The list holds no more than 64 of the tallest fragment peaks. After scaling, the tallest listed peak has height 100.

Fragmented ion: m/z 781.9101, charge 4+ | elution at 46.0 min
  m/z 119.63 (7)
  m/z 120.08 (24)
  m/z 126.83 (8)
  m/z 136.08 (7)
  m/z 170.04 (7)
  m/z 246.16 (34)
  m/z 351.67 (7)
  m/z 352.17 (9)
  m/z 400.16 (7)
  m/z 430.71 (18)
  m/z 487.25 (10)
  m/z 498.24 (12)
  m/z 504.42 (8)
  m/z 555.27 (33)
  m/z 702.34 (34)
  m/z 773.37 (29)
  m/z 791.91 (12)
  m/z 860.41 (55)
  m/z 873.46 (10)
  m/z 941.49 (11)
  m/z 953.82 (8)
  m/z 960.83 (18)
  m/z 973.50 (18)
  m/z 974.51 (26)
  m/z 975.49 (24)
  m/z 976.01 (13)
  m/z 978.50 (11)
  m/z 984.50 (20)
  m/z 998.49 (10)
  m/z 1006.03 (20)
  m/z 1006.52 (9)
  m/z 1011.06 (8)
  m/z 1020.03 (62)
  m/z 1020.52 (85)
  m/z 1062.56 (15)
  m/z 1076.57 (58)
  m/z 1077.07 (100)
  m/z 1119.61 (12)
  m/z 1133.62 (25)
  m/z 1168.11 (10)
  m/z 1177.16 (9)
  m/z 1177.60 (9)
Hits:
1) GAIGIWEEEGRRLDAGGLSALLSAFGHDAR (high, 90%)
Theoretical neutral mass: 3123.5850 Da
Error: +8.4 ppm
Intensity explained: 71%
Cleavages seen: 10 of 29
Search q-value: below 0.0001
Source protein: histidine kinase (C3Y92_09790, A0A4P6I157)
Residues: 2-31
Observed mass: 3123.611 Da
Order taken from the database: G1-D14, A15-S19, H27-D28, A29-R30
Assignments: imm F = 120.08; y2 = 246.16; y6(2+) = 351.67; y8(2+) = 430.71; y9(2+) = 487.25; y4 = 498.24; y5 = 555.27; y6 = 702.34; y7 = 773.37; b14(2+) = 791.91; y8 = 860.41; y9 = 973.50; b19-18(2+) = 975.49; b19(2+) = 984.50; b20(2+) = 1020.03; b20(2+) M+1 = 1020.52; b21(2+) = 1076.57; b21(2+) M+1 = 1077.07; b23-17(2+) = 1168.11

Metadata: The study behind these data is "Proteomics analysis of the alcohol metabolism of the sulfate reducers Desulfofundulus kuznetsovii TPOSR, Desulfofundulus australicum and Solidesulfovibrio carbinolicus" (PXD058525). Sample details: material: cells; genotype: wild type; treatment: electron donor: ethanol; dose: 20 mM; medium: sulfate basal medium with cobalt and vitamin B12; time: mid-exponential phase. Proteins were digested with trypsin. MS2 spectra: HCD, acquired on Orbitrap Exploris 480.